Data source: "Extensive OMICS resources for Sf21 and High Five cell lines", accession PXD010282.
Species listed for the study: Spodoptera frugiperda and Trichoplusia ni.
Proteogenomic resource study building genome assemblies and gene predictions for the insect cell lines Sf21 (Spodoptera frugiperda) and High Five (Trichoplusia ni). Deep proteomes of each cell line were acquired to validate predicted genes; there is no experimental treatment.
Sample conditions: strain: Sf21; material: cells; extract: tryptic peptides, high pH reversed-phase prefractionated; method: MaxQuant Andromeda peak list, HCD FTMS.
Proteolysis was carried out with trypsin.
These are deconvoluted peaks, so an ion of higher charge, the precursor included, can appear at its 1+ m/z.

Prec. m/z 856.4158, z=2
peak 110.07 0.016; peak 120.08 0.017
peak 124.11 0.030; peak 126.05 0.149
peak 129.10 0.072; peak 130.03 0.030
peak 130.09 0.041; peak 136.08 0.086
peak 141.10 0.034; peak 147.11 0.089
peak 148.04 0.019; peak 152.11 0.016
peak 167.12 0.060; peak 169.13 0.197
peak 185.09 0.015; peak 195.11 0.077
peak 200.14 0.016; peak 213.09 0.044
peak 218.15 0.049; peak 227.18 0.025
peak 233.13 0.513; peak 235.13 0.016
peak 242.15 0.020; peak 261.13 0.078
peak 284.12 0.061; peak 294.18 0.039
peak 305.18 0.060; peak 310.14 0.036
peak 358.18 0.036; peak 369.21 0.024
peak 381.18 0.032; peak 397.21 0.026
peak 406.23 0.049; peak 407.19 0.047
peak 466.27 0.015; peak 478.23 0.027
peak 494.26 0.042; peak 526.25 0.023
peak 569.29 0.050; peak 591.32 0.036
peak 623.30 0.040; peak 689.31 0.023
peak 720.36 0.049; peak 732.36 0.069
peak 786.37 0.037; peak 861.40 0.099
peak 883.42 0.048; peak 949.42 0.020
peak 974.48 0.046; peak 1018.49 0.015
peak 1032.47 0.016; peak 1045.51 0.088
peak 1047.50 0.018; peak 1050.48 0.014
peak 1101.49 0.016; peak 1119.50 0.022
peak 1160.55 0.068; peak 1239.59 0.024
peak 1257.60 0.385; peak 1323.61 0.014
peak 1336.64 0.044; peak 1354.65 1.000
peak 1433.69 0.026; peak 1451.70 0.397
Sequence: M[+15.9949]IPPPDAIEYYTSAK
Assignment confidence: near certain
Calculated mass: 1710.8175 Da
Organism: Spodoptera frugiperda
Neutral mass: 1710.817 Da
Residues the ladder does not order: M1-I2
Annotation: y(12) = 1354.65; a(2) = 233.13; y(13) = 1451.70; y(11) = 1257.60; y(7) = 861.40; y(1) = 147.11; y(9) = 1045.51; Imm-Y = 136.08; b(2) = 261.13; internal PP = 195.11; y(1)-H2O = 129.10; y(6) = 732.36; y(10) = 1160.55; internal PDA = 284.12; internal PP-CO = 167.12; y(3) = 305.18; y(5) = 569.29; y(4) = 406.23; y(2) = 218.15; internal PPPD = 407.19; y(8) = 974.48; internal PD = 213.09; y(12)-H2O = 1336.64; internal PPDAI = 494.26; y(1)-NH3 = 130.09; internal PPDAIE = 623.30; b(3)-CH4SO = 294.18; b(3) = 358.18; internal PPPDAI = 591.32; internal PPD = 310.14; internal PPDA = 381.18; internal PPPDA = 478.23; internal PDAI = 397.21; y(13)-H2O = 1433.69; y(11)-H2O = 1239.59; internal PDAIE = 526.25; internal PDAIEY = 689.31; y(2)-H2O = 200.14; internal PD-CO = 185.09